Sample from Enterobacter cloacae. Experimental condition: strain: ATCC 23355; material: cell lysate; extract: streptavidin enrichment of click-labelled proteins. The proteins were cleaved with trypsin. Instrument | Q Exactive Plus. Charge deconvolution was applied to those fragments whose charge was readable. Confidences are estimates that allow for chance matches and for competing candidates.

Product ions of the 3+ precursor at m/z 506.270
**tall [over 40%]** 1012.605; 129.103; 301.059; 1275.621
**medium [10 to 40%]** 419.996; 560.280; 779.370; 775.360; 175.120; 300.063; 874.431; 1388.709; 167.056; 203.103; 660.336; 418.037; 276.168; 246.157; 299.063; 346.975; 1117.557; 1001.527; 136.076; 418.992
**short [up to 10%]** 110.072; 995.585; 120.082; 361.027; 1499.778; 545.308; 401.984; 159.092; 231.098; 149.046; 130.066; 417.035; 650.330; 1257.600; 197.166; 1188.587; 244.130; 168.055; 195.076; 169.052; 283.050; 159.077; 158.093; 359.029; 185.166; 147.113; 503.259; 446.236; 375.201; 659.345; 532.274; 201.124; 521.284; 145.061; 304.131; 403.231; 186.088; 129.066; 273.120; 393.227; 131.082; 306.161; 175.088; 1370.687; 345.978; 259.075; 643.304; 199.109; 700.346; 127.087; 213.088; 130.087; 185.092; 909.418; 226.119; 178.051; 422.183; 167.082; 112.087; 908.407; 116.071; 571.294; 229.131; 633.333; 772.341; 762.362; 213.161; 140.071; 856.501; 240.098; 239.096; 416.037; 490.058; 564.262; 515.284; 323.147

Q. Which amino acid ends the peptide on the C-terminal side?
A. R, that is, arginine.

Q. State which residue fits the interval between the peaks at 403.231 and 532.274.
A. A difference of 129.043 is observed; it matches glutamate (E), residue mass 129.043.

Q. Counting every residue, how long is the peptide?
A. 13 amino acid residues.

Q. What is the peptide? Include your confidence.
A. KISADKVDQEVER
ID confidence: 99%

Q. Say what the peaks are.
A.
175.120 y(1) +R
403.231 y(3) +VE
532.274 y(4) +E
660.336 y(5) +Q
775.360 y(6) +D
874.431 y(7) +V
1117.557 y(9) +DK
1188.587 y(10) +A
1275.621 y(11) +S
1388.709 y(12) +I
515.284 b(5)
158.093 y(1)-NH3
643.304 y(5)-NH3
1257.600 y(11)-H2O
1370.687 y(12)-H2O
112.087 imm. R-NH3

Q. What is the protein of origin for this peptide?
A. Phosphoenolpyruvate-protein phosphotransferase (TUM16652_17300, A0ABD0BP84), residues 30 to 42 (not unique: other genes encoding it, 6).